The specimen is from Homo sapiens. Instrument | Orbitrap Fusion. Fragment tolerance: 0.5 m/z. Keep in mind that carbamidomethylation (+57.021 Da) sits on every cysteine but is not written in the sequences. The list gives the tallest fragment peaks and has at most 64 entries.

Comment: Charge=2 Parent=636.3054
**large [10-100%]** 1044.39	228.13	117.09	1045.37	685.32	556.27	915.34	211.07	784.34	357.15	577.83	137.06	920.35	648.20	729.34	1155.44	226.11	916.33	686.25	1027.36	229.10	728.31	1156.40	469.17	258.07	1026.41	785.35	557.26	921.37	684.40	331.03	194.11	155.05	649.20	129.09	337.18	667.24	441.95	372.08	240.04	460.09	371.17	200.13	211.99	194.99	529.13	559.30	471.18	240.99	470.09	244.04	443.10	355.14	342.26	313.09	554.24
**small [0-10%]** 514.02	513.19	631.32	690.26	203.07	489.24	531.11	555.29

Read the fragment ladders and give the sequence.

The neutral mass calculated from the precursor m/z 636.3054 and charge 2+ is 1270.596 Da.

y ladder as read from the C-terminus, with water plus a proton (19.018) as the base:
y 155.05: +136.03 = a gap (residues unknown)
y 226.11: +71.06 = A
y 355.14: +129.03 = E
y 469.17: +114.03 = N
y 556.27: +87.10 = S
y 685.32: +129.05 = E
y 784.34: +99.02 = V
y 915.34: +131.00 = M
y 1044.39: +129.05 = E
Remainder from the last y ion to MH+: 227.21 = possibly A + R, or K/Q + V, or L/I + N

In the b series, reading runs from the N-terminus and begins at a proton (1.007):
b2 228.13: +227.12 = possibly A + R, or K/Q + V, or L/I + N
b3 357.15: +129.02 = E

From these steps alone: <227.12>EMVESNEA<136.03>.

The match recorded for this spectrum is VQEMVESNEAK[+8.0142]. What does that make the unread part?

227.12 = VQ (calculated 227.127)
136.03 = K[+8.0142] (calculated 136.109)
Its calculated mass is 1270.595 Da, and the precursor gives 1270.596.

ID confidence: secure, 99%
Assignments: 1044.39 = y9; 228.13 = b2; 1045.37 = y9 iso1; 685.32 = y6; 556.27 = y5; 915.34 = y8; 211.07 = b2-NH3; 784.34 = y7; 357.15 = b3; 577.83 = y10-H2O 2+; 137.06 = y1-H2O; 1155.44 = y10-NH3; 226.11 = y2; 916.33 = y8 iso1; 686.25 = y6 iso1; 1027.36 = y9-NH3; 1156.40 = y10-NH3 iso1; 469.17 = y4; 1026.41 = y9-H2O; 557.26 = y5 iso1; 155.05 = y1; 337.18 = y3-H2O; 667.24 = y6-H2O; 460.09 = a4; 200.13 = a2; 471.18 = b4-NH3; 355.14 = y3